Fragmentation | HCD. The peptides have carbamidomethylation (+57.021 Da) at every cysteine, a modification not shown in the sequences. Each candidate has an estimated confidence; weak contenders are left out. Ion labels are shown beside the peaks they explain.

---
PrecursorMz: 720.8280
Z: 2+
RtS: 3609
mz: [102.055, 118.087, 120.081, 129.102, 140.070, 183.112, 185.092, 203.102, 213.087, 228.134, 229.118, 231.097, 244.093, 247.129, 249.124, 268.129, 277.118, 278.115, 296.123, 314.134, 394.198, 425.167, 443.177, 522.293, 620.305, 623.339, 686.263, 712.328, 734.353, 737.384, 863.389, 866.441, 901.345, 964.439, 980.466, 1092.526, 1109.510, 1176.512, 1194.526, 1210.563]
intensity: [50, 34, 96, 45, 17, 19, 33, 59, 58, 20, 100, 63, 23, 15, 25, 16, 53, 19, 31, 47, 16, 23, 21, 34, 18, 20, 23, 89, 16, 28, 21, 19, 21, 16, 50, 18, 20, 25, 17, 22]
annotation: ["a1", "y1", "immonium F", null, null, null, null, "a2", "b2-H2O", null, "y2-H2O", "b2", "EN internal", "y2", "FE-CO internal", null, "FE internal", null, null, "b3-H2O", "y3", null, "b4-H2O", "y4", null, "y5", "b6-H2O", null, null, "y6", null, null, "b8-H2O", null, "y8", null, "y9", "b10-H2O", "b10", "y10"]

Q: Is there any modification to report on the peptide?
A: No, nothing to report.

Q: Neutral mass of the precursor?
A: Result 1439.641 Da; calc: (m/z − 1.00728) × 2.

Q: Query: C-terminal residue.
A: V, valine.

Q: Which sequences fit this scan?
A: ETTENENTKFEV
Estimated probability: 99%

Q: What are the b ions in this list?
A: b2 and b10.

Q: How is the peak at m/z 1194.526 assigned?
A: What appears at m/z 1194.526 is b10, namely the first 10 residues (ETTENENTKF), charge 1+.

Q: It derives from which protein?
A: Secretogranin-1 (CHGB, P05060), residues 72 to 83.

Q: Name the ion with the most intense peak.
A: m/z 229.118 = y2-H2O; the last 2 residues (EV), charge 1+ after loss of water.